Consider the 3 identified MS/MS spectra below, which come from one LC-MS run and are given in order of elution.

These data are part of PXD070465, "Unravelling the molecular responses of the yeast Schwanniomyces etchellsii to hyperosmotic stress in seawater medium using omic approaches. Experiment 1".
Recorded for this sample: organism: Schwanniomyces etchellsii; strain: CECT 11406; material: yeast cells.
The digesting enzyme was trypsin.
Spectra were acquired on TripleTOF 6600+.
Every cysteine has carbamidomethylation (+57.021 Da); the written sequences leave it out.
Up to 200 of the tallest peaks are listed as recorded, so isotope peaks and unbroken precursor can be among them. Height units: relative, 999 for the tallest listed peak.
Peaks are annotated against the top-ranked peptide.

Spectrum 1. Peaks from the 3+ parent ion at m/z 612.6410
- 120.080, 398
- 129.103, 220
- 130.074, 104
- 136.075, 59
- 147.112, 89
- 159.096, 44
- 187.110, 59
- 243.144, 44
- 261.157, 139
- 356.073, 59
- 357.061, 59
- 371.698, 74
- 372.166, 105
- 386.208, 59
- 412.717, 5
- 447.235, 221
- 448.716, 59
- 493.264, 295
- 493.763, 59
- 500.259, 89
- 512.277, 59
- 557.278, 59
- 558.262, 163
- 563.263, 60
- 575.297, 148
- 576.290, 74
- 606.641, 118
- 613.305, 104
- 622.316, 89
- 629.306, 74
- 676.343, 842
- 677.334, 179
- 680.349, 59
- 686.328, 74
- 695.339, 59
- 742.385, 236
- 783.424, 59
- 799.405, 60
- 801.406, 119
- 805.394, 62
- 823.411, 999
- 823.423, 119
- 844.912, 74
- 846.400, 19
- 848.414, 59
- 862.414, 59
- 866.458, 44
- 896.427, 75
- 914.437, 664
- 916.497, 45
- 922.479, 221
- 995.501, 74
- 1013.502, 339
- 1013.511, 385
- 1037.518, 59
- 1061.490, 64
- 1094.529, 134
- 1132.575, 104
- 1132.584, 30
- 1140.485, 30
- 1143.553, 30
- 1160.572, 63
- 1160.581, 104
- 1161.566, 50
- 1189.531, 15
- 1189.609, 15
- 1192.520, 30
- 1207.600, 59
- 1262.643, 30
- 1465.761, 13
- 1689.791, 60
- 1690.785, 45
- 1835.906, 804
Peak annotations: 147.112 y1 +K | 261.157 y2 +N | 447.235 y3 +W | 575.297 y4 +Q | 676.343 y5 +T | 823.411 y6 +F | 922.479 y7 +V | 1037.518 y8 +D | 1094.529 y9 +G | 1207.600 y10 +I | 801.406 y13^2 +HKE | 844.912 y14^2 +S | 372.166 b3 +FSH | 500.259 b4 +K | 629.306 b5 +E | 742.385 b6 +I | 371.698 b6^2 | 799.405 b7 +G | 914.437 b8 +D | 1013.502 b9 +V | 1160.572 b10 +F | 695.339 b12^2 +TQ | 1689.791 b14 +WN | 129.103 y1-H2O | 243.144 y2-H2O | 557.278 y4-H2O | 558.262 y4-NH3 | 805.394 y6-H2O | 1189.609 y10-H2O | 896.427 b8-H2O | 448.716 b8-H2O^2 | 995.501 b9-H2O | 1143.553 b10-NH3 | 622.316 b11-H2O^2 | 686.328 b12-H2O^2 | 1132.575 a10 | 606.641 precursor-H2O^3 | 1835.906 precursor | 563.263 internal-FTQW | 120.080 imm. F | 1161.566 b10 M+1 | 1690.785 b14 M+1
Best hit: FSHKEIGDVFTQWNK
Match probability: 99%
Modified residues: none

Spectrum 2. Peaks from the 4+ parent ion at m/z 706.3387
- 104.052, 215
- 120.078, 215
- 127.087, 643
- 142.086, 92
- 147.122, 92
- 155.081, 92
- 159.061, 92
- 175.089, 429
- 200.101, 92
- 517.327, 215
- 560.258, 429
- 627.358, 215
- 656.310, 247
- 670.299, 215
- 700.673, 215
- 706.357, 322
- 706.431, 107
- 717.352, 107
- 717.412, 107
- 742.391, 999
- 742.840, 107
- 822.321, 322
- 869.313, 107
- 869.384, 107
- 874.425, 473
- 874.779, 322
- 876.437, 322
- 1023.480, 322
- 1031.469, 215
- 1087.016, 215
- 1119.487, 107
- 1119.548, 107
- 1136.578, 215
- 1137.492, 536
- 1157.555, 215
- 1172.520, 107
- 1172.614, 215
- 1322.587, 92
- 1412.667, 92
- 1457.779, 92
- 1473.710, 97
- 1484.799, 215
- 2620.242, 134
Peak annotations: 876.437 y8 | 1023.480 y9 +F | 1136.578 y10 +I | 742.391 y13^2 +PHI | 2620.242 y23 | 670.299 b12^2 | 1031.469 b18^2 | 560.258 y5-NH3 | 1119.548 y10-NH3 | 1087.016 y19-H2O^2 | 175.089 a2 | 200.101 internal-QA | 104.052 imm. M
Best hit: AMDSLNDPHSRDPHIIFDALQAACK
Match probability: 90%
Modified residues: only the fixed ones

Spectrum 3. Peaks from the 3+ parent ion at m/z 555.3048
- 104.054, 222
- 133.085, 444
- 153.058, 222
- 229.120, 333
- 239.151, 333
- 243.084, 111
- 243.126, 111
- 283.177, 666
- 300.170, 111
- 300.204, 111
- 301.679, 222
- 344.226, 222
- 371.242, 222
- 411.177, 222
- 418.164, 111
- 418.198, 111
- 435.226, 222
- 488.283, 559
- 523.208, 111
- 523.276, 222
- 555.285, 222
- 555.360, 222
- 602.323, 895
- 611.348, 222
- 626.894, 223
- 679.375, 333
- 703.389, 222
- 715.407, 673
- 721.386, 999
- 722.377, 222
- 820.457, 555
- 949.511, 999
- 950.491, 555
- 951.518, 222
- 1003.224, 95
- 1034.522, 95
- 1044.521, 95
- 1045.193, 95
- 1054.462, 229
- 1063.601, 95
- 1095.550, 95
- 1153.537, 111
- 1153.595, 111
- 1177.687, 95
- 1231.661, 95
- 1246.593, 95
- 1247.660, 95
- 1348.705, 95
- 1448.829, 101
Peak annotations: 488.283 y4 | 602.323 y5 +N | 715.407 y6 +I | 721.386 b6 | 820.457 b7 +V | 1247.660 b11
Best hit: ELHLVEVEINALER
Match probability: 90%
Modified residues: none